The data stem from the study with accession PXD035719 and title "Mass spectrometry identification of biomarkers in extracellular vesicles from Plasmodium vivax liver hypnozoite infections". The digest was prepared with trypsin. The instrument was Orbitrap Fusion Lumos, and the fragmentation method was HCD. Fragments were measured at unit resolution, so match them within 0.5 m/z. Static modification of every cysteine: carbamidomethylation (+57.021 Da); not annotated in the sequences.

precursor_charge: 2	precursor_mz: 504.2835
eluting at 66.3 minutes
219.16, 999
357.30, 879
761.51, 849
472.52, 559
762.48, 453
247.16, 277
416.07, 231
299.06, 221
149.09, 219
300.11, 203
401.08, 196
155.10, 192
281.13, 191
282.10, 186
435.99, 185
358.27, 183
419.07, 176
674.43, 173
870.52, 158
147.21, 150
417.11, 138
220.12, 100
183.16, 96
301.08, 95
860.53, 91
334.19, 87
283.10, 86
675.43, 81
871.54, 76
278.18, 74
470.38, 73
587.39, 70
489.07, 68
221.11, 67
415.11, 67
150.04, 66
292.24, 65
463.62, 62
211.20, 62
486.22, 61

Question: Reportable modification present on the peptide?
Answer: Affirmative: oxidation on M1.

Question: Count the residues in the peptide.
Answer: A total of 9 residues.

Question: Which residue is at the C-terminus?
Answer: K, lysine.

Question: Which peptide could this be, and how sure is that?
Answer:
  M(+15.99)VSGFIPLK - 99%

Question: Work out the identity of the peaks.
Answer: y1 at 147.21, y3 at 357.30, y4 at 470.38, y6 at 674.43, y7 at 761.51, y8 at 860.53, b2 at 247.16, b3 at 334.19, a2 at 219.16, y3 13C at 358.27, y6 13C at 675.43, y7 13C at 762.48

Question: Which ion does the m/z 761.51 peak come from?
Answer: Identity of m/z 761.51: y7 - the last 7 residues (SGFIPLK), charge 1+.

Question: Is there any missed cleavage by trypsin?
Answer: No missed sites.

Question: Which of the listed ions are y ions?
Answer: y1, y3, y4, y6, y7 and y8.

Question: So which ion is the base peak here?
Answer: The ion at m/z 219.16 is a2, corresponding to the first 2 residues (MV), charge 1+, minus CO.